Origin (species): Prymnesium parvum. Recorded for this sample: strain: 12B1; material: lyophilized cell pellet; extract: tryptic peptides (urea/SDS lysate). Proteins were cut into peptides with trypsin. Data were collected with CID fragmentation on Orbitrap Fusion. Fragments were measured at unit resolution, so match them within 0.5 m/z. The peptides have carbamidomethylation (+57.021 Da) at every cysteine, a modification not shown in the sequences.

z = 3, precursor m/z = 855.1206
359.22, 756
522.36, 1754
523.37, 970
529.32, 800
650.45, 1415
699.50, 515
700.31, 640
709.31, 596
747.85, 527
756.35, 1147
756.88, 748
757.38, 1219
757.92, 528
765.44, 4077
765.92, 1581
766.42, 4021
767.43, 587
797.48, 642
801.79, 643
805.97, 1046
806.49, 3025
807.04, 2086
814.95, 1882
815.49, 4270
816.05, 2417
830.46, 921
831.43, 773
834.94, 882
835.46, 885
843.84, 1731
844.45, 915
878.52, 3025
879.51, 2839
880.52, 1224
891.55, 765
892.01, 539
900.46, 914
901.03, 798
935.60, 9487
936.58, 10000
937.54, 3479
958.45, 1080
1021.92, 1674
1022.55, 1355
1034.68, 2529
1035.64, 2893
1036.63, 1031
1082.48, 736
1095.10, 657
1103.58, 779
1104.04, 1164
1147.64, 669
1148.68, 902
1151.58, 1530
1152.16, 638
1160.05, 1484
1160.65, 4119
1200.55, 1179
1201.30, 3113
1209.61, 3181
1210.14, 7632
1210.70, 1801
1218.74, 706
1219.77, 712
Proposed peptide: KTEAVDSVTAGNTAALVGIDQYLVK, confident
Modifications: none | Formula: C112H187N29O39 | Mass error: -5.5 ppm | Intensity explained: 31% | Bond coverage: 12 of 24 | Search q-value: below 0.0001 | Protein match: Tr-type G domain-containing protein (AB1Y20_000861, A0AB34K9V7) | Residues: 449-473 | Species: Prymnesium parvum
Fragment ions: 522.36 -> y4 | 650.45 -> y5 | 765.44 -> y6 | 878.52 -> y7 | 935.60 -> y8 | 1034.68 -> y9 | 1147.64 -> y10 | 1218.74 -> y11 | 529.32 -> b5 | 830.46 -> b8 | 814.95 -> b17 2+ | 843.84 -> b18 2+ | 900.46 -> b19 2+ | 1021.92 -> b21 2+ | 1160.05 -> b23 2+ | 1209.61 -> b24 2+ | 805.97 -> b17-H2O 2+